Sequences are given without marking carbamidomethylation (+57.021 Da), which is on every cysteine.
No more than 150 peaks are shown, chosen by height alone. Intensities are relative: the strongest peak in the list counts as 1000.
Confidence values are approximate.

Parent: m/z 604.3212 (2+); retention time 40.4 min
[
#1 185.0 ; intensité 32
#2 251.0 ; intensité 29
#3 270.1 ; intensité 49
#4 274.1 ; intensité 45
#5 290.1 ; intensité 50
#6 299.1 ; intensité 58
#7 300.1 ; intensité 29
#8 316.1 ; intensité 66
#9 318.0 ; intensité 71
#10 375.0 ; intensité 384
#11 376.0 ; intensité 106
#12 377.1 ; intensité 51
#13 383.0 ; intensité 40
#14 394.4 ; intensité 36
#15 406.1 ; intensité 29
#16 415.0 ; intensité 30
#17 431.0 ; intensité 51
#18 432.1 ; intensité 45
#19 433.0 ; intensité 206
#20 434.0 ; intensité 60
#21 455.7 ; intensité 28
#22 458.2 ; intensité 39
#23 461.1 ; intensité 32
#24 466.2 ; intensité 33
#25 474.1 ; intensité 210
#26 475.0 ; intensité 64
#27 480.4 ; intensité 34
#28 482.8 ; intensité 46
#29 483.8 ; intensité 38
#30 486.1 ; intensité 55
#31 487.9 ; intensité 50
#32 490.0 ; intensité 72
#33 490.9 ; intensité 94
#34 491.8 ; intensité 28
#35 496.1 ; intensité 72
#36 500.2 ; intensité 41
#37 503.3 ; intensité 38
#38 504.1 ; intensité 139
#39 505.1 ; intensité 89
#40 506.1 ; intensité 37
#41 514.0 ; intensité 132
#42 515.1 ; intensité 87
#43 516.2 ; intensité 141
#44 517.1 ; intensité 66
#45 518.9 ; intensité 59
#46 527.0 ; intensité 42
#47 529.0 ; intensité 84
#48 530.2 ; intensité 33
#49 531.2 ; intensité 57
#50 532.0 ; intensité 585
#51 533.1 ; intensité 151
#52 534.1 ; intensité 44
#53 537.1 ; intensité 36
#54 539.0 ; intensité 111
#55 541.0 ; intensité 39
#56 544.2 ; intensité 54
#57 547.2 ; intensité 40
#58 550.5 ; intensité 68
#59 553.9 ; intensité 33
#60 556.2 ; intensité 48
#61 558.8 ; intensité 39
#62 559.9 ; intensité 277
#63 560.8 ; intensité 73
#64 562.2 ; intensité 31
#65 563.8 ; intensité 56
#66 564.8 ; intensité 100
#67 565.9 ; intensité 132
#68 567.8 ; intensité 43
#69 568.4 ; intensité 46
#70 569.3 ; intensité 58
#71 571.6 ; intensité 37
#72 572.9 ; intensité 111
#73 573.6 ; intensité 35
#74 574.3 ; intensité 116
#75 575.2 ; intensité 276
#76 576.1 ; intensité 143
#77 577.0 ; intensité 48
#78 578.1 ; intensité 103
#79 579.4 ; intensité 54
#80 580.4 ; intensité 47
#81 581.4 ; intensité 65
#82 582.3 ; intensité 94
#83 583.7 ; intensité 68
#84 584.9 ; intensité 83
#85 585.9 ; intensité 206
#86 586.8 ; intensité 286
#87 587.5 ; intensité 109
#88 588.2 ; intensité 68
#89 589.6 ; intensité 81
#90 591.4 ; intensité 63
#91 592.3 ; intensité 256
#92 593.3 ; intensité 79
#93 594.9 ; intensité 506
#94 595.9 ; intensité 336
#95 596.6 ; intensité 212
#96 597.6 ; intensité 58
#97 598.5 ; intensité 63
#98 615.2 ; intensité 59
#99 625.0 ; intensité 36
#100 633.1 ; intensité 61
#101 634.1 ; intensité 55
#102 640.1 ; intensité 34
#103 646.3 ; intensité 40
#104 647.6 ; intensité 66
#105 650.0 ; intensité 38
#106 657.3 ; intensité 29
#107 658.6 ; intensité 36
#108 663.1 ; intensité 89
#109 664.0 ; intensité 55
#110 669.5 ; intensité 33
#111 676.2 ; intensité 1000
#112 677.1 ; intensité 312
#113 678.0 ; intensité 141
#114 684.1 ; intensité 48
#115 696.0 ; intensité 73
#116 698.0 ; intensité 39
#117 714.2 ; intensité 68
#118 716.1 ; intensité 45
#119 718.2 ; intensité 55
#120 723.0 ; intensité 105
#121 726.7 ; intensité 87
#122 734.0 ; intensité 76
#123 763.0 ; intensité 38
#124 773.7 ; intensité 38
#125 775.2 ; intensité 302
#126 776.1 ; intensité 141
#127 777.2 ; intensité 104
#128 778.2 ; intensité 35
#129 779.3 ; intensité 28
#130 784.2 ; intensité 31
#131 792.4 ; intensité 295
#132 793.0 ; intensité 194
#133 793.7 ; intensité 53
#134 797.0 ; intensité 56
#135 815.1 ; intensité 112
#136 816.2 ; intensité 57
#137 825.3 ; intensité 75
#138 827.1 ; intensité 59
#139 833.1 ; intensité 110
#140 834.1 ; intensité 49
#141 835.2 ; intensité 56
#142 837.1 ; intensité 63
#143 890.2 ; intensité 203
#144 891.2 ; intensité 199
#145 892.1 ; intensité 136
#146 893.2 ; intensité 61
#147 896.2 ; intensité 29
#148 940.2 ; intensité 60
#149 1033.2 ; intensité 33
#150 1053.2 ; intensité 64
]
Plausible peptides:
  GPYDVTTVTVR (confident)
Modified residues: none; Theoretical neutral mass: 1206.6245 Da; Intensity explained: 36%; Cleavages seen: 6 of 10; Measured neutral mass: 1206.628 Da
Peak identities:
mz,ion
375.0,y3
474.1,y4
575.2,y5
676.2,y6
775.2,y7
890.2,y8
318.0,b3
433.0,b4
532.0,b5
633.1,b6
734.0,b7
833.1,b8
415.0,b4-H2O
514.0,b5-H2O
716.1,b7-H2O
815.1,b8-H2O
594.9,precursor-H2O^2
376.0,y3+i
434.0,b4+i
475.0,y4+i
533.1,b5+i
677.1,y6+i
776.1,y7+i
816.2,b8-H2O+i
834.1,b8+i

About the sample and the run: Proteolysis: trypsin. The fragmentation method was CID. Fragment m/z values are accurate only to about 0.5.